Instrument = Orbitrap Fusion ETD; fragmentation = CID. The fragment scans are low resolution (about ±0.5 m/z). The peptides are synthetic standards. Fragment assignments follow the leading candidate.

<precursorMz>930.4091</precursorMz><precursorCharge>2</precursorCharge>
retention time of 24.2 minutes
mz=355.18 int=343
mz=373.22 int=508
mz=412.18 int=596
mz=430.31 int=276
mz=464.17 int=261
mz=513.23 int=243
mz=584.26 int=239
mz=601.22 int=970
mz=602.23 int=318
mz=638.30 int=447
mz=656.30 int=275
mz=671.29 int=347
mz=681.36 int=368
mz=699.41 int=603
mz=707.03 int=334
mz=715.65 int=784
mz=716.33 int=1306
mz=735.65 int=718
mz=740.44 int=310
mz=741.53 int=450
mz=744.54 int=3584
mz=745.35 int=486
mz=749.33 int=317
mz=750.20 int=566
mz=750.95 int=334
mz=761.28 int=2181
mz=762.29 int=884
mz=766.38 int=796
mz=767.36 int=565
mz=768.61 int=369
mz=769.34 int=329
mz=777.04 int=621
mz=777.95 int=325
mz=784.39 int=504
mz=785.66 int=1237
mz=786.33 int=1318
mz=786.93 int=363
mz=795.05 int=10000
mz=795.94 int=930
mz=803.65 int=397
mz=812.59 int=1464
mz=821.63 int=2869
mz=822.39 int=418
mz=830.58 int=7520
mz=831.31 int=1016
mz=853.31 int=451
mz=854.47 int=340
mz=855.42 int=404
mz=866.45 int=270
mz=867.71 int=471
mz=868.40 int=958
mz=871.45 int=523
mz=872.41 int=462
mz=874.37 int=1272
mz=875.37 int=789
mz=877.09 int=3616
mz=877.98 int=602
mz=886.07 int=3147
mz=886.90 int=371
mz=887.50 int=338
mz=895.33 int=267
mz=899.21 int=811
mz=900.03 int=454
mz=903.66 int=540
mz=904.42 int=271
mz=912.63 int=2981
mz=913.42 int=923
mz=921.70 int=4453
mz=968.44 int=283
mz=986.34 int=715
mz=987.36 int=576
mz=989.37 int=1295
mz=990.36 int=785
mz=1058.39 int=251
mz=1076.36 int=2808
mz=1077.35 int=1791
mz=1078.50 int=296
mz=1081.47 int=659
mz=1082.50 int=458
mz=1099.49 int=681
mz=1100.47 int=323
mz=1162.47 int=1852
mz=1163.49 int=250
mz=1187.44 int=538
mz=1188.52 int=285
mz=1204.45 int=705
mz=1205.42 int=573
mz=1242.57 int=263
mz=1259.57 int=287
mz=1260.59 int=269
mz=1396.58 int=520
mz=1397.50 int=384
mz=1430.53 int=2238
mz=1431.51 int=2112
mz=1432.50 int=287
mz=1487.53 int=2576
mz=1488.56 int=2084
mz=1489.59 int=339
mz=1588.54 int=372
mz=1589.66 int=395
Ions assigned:
y5: 464.17
y6 +H: 601.22
y7 +C(cam): 761.28
y8 +I: 874.37
y9 +D: 989.37
y10 +S: 1076.36
y11 +Q: 1204.45
y13 +PE: 1430.53
y14 +G: 1487.53
y14++: 744.54
y15 +T: 1588.54
y15++: 795.05
y16++ +A: 830.58
b4: 373.22
b5 +G: 430.31
b7 +PE: 656.30
b8 +Q: 784.39
b9 +S: 871.45
b10 +D: 986.34
b11 +I: 1099.49
b12 +C(cam): 1259.57
b13 +H: 1396.58
b17++: 886.07
y10-H2O: 1058.39
y11-NH3: 1187.44
b4-H2O: 355.18
b5-H2O: 412.18
b7-H2O: 638.30
b8-H2O: 766.38
b9-H2O: 853.31
b10-H2O: 968.44
b11-H2O: 1081.47
b12-NH3: 1242.57
b17-H2O++: 877.09
p-H2O++: 921.70
y6 13C: 602.23
y7 13C: 762.29
y8 13C: 875.37
y9 13C: 990.36
y10 13C: 1077.35
b11 13C: 1100.47
y11-NH3 13C: 1188.52
y11 13C: 1205.42
b12 13C: 1260.59
b13 13C: 1397.50
y13 13C: 1431.51
y14 13C: 1488.56
y15 13C: 1589.66
Match: SLATGPEQSDIC(cam)HTGSEA (99%)
PTMs: carbamidomethylation on C12 | Monoisotopic mass: 1858.8003 Da | Precursor mass error: +1.8 ppm | Intensity explained: 66% | Precursor neutral mass: 1858.804 Da